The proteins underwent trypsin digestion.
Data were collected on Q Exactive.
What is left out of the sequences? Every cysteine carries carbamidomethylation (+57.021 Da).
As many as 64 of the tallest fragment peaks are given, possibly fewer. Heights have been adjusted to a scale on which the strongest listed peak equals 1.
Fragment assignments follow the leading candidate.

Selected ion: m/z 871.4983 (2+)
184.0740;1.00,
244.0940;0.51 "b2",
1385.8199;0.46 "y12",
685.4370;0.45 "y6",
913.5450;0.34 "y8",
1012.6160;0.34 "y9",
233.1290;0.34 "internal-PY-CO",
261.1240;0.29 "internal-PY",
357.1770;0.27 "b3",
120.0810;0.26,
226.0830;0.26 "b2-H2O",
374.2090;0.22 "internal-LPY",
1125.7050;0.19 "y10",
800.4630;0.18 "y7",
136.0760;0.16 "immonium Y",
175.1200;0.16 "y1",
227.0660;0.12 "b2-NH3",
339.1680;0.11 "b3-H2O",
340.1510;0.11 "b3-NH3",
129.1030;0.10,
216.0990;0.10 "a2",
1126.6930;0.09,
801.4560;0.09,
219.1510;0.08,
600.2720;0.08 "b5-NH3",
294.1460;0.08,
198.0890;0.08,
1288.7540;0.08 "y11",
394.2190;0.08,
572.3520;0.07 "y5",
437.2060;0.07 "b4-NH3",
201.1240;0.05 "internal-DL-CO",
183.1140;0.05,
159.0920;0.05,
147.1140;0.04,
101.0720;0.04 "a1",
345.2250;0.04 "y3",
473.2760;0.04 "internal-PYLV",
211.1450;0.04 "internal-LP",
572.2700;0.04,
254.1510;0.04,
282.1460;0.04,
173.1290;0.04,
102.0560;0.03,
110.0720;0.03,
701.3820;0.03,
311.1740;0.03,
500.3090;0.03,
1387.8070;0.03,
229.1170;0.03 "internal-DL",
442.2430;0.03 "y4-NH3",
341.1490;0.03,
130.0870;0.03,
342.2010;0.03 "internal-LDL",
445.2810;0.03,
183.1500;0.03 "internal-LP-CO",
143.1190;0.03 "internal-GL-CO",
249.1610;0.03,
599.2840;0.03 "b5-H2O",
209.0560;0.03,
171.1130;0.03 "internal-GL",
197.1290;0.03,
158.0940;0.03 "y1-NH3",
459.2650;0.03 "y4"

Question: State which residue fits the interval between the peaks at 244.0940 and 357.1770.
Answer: They sit 113.0830 apart, and that matches leucine or isoleucine (L/I) (residue mass 113.0841).

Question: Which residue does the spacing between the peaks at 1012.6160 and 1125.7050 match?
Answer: The gap amounts to 113.0890; the matching residue is leucine or isoleucine (L/I) at residue mass 113.0841.

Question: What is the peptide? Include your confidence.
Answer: QDLPYLVLDLLNGLR
How sure: 99%

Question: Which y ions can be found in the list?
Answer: y1, y3, y4, y5, y6, y7, y8, y9, y10, y11 and y12.

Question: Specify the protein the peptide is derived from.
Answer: Ribosome biogenesis protein Urb1 (NCU16779, V5IMD8), residues 272 to 286.

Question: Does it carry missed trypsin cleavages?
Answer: It has none.